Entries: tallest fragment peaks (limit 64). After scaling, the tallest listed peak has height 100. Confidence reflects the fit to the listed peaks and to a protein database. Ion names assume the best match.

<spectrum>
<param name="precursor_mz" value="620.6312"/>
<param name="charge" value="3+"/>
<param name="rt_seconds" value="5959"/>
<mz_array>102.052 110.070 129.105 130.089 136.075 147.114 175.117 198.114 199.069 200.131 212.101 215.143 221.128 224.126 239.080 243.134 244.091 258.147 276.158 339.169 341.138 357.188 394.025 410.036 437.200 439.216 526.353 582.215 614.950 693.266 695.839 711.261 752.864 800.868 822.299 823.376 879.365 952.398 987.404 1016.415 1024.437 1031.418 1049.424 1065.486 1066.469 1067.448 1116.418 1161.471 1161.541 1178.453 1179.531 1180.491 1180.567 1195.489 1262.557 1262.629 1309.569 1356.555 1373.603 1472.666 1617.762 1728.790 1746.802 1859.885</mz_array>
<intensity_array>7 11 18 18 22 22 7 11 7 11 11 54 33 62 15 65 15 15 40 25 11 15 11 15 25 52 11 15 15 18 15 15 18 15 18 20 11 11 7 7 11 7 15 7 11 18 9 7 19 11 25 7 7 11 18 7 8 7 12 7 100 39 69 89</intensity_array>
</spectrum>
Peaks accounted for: 110.070 imm(H); 130.089 y(1)-NH3; 136.075 imm(Y); 147.114 y(1); 215.143 a(2); 243.134 b(2); 244.091 int EN; 258.147 y(2)-H2O; 276.158 y(2); 339.169 b(3)-H2O; 439.216 y(3); 614.950 precursor-NH3 3+; 800.868 y(13)-NH3 2+; 1065.486 b(9); 1161.541 b(10)-H2O; 1179.531 b(10); 1262.557 y(10); 1373.603 y(11)-NH3; 1617.762 y(13); 1728.790 y(14)-H2O; 1746.802 y(14); 1859.885 precursor
Proposed sequence: IENLQTHDNNEIYEK, probability 95%
Molecular formula: C79H122N22O30
Precursor mass error: +1.1 ppm
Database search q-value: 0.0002
Observed mass: 1858.872 Da
Order taken from the database: N3-Q5, T6-N9, E11-I12

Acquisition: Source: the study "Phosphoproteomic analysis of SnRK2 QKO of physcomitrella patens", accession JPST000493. Conditions of this sample: organism: Physcomitrella patens. The enzyme used for digestion was trypsin. Recorded on TripleTOF 5600.